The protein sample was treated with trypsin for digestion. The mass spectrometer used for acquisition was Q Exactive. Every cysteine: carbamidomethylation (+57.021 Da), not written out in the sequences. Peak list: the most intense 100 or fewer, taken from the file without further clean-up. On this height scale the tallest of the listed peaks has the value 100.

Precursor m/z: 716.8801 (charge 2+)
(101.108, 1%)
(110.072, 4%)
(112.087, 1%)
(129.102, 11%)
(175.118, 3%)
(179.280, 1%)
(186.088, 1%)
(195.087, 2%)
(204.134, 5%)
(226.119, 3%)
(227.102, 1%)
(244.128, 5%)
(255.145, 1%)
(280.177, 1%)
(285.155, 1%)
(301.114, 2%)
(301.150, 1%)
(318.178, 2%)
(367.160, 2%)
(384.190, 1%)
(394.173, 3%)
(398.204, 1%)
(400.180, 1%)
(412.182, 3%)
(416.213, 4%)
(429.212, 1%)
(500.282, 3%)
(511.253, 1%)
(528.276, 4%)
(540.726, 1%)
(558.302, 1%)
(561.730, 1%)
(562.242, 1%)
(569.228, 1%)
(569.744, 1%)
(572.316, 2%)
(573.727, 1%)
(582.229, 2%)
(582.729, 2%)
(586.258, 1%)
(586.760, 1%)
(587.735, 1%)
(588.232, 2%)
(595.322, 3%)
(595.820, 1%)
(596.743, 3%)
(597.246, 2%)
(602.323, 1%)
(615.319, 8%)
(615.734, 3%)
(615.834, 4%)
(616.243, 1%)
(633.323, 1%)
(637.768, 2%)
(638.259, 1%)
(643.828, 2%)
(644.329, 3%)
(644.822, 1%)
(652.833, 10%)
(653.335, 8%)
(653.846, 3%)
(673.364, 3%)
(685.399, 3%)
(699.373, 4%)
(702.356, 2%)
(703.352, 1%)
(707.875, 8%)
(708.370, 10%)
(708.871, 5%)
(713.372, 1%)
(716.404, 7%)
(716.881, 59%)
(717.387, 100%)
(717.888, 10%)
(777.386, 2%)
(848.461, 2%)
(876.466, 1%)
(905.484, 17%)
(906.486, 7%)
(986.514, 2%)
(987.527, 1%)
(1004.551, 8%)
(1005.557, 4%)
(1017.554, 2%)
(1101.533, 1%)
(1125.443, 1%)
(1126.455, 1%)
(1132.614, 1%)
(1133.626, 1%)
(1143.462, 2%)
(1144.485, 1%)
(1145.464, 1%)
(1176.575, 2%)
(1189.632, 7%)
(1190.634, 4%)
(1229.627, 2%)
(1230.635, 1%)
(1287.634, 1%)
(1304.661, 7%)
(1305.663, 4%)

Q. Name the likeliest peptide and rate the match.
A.
- KDGQVGYLRPDGK: 99%

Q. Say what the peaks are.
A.
  204.134 y2 +GK
  416.213 y4 +PD
  572.316 y5 +R
  685.399 y6 +L
  848.461 y7 +Y
  905.484 y8 +G
  1004.551 y9 +V
  1132.614 y10 +Q
  1189.632 y11 +G
  595.322 y11 2+
  1304.661 y12 +D
  652.833 y12 2+
  244.128 b2 +KD
  301.150 b3 +G
  429.212 b4 +Q
  528.276 b5 +V
  1017.554 b9
  1229.627 b11 +PD
  615.319 b11 2+
  643.828 b12 2+ +G
  129.102 y1-H2O
  398.204 y4-H2O
  558.302 y10-NH3 2+
  1287.634 y12-NH3
  644.329 y12-NH3 2+
  226.119 b2-H2O
  227.102 b2-NH3
  412.182 b4-NH3
  511.253 b5-NH3
  101.108 a1
  500.282 a5
  707.875 precursor-H2O 2+
  708.370 precursor-NH3 2+
  716.881 precursor 2+
  186.088 int GQ
  285.155 int GQV
  301.114 int DGQ
  400.180 int DGQV
  112.087 R-NH3 immonium
  595.820 y11 2+ isotope
  653.335 y12 2+ isotope
  708.871 precursor-NH3 2+ isotope
  717.387 precursor 2+ isotope
  717.888 precursor 2+ 2nd isotope
  906.486 y8 isotope
  1005.557 y9 isotope
  1133.626 y10 isotope
  1190.634 y11 isotope
  1230.635 b11 isotope
  1305.663 y12 isotope